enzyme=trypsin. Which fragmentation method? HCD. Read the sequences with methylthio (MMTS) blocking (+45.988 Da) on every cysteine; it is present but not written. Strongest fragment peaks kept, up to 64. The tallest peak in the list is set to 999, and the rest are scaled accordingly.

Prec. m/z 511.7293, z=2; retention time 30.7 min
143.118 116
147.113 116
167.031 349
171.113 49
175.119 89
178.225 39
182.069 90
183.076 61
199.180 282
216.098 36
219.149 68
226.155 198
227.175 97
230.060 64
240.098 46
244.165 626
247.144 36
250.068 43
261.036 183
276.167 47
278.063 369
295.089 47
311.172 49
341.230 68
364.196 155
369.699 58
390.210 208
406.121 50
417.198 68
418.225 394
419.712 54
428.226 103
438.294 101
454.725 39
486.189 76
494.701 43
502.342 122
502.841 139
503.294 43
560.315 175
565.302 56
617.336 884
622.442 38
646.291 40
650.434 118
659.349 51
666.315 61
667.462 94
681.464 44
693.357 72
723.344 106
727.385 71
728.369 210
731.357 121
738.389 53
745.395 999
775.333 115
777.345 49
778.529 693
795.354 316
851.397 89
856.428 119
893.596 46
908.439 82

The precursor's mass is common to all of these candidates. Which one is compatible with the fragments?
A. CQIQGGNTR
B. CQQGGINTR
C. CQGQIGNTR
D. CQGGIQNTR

Selected: B, CQQGGINTR. b and y ions matched: 5 for A, 9 for B, 6 for C and 5 for D.

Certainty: 99%
Assigned peaks: y7 at 745.395 | y6 at 617.336 | b2 at 278.063 | y7-NH3 at 728.369 | y3 at 390.210 | b2-NH3 at 261.036 | y5 at 560.315 | y7-H2O^2+ at 364.196 | y8-NH3 at 856.428 | y8-H2O^2+ at 428.226 | y1 at 175.119 | y7-H2O at 727.385 | b3 at 406.121 | y2 at 276.167 | y4 at 503.294 | a2 at 250.068